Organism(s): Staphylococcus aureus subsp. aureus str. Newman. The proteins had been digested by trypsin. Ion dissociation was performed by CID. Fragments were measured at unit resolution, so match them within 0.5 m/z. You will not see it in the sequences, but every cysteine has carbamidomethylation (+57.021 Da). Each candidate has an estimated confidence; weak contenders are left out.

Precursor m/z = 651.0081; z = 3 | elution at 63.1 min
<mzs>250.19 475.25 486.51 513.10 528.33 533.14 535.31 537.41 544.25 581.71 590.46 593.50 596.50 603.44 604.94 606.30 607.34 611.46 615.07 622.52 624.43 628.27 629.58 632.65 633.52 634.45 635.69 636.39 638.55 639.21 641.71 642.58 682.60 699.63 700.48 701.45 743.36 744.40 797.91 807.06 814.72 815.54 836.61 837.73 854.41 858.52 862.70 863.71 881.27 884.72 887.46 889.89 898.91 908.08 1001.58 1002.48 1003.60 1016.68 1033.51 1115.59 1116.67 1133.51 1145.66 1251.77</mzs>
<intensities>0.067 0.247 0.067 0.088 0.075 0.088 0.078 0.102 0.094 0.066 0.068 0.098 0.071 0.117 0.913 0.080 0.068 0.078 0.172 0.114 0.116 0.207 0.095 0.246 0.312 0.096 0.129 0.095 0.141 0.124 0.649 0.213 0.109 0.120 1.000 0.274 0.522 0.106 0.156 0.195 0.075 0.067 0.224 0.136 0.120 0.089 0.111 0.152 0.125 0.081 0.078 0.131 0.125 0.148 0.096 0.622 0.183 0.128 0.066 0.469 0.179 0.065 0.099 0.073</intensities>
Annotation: 603.44 = y5; 700.48 = y6; 836.61 = y7; 475.25 = y8 2+; 533.14 = y9 2+; 604.94 = y11 2+; 628.27 = b5; 743.36 = b6; 887.46 = b8; 1002.48 = b9; 1115.59 = b10; 1251.77 = b11; 807.06 = b14 2+; 863.71 = b15 2+; 898.91 = b16 2+; 611.46 = b5-NH3; 797.91 = b14-H2O 2+; 701.45 = y6 13C; 744.40 = b6 13C; 837.73 = y7 13C; 1003.60 = b9 13C; 1116.67 = b10 13C
First choice: R[+10.0083]QAFDDSGDLK[+8.0142]PYTIAK[+8.0142]
Confidence: confident, 99%
Elemental formula: C67[13C]18H133N15[15N]8O28; Intensity explained: 54%; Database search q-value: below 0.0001; Species: Staphylococcus aureus; Precursor neutral mass: 1950.002 Da; Order not shown by the fragments: R1-D5, S7-G8, Y13-T14